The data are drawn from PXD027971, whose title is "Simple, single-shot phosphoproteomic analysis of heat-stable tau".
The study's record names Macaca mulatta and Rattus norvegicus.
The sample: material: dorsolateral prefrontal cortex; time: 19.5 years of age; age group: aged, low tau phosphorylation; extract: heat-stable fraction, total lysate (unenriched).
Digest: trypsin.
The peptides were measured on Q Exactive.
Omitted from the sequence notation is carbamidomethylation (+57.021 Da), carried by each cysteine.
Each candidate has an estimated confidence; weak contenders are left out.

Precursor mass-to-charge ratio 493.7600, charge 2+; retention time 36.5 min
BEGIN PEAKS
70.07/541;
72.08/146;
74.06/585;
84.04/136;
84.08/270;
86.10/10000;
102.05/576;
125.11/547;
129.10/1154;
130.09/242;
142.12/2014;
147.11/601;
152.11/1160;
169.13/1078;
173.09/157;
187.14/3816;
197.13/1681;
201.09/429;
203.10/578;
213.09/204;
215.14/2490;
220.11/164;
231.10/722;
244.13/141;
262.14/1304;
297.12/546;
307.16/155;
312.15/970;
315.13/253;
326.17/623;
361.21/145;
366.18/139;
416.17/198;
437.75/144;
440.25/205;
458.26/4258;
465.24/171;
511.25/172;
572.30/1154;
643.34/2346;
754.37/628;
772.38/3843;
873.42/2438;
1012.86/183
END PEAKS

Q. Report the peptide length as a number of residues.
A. 9 residues.

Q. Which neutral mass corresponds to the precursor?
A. 985.505 Da, found by subtracting 1.00728 from the m/z and multiplying the difference by 2.

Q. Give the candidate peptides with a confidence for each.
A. LTEANPVDK
Confidence: high

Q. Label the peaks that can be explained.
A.
86.10 → immonium L/I
458.26 → y4
772.38 → y7
187.14 → a2
215.14 → b2
873.42 → y8
643.34 → y6
197.13 → b2-H2O
262.14 → y2
129.10 → y1-H2O
572.30 → y5
312.15 → int(PVD)
231.10 → int(TE)
754.37 → y7-H2O
326.17 → b3-H2O
147.11 → y1
74.06 → immonium T
203.10 → int(TE-CO)
102.05 → immonium E
297.12 → int(EAN-H2O)
70.07 → immonium P
201.09 → int(EA)
84.08 → immonium K-NH3
315.13 → int(EAN)
130.09 → y1-NH3
440.25 → y4-H2O
213.09 → int(TE-H2O)
416.17 → int(TEAN)
511.25 → b5-H2O
173.09 → int(EA-CO)
72.08 → immonium V
361.21 → y3
244.13 → y2-H2O
84.04 → immonium E-H2O

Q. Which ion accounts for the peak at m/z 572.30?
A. Peak m/z 572.30 -> y5: the last 5 residues (NPVDK), charge 1+.

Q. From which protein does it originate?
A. Mitochondrial dicarboxylate carrier (SLC25A10, F7H0R4, Macaca mulatta), residues 134 to 142; it is shared, with other genes numbering 1.

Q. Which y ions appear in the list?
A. y1, y2, y3, y4, y5, y6, y7 and y8.